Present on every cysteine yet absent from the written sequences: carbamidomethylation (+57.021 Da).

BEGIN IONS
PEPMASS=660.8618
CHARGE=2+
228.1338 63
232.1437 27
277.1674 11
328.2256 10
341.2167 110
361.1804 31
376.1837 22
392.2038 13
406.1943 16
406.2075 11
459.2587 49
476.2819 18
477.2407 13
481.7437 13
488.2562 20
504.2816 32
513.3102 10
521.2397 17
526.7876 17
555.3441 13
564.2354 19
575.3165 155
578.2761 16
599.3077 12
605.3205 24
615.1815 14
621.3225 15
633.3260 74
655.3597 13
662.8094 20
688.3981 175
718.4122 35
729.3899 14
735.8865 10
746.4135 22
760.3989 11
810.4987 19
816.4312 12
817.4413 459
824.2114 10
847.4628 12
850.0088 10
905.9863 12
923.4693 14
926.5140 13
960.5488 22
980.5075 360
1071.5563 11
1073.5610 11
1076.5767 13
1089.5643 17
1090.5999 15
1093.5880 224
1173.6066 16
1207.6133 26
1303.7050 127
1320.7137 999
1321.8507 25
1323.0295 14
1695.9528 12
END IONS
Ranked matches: {"LNLYELK[+86.0368]EGR": "good, 90%"}
PTMs: hydroxyisobutyrylation on K7
Chemical formula: C59H97N15O19
Calculated mass: 1319.7085 Da
Bonds covered: 8 of 9
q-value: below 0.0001
Taxon: Mus musculus
Neutral mass: 1319.709 Da
Assignments: 228.1338 b(2)+, 232.1437 y(2)+, 328.2256 internal-LK[+86.0368], 341.2167 b(3)+, 361.1804 y(3)+, 406.1943 internal-LYE, 481.7437 y(7)-H2O++, 504.2816 b(4)+, 575.3165 y(4)+, 633.3260 b(5)+, 688.3981 y(5)+, 718.4122 a(6)+, 729.3899 b(6)-NH3+, 746.4135 b(6)+, 817.4413 y(6)+, 960.5488 b(7)+, 980.5075 y(7)+, 1071.5563 b(8)-H2O+, 1076.5767 y(8)-NH3+, 1089.5643 b(8)+, 1093.5880 y(8)+, 1207.6133 y(9)+, 1320.7137 precursor+

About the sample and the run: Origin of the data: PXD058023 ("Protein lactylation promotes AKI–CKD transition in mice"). Source species: Mus musculus. Recorded for this sample: material: kidney. Cleaved with trypsin. Instrument = timsTOF Pro. The software merged each recognised isotope cluster into one peak at charge 1.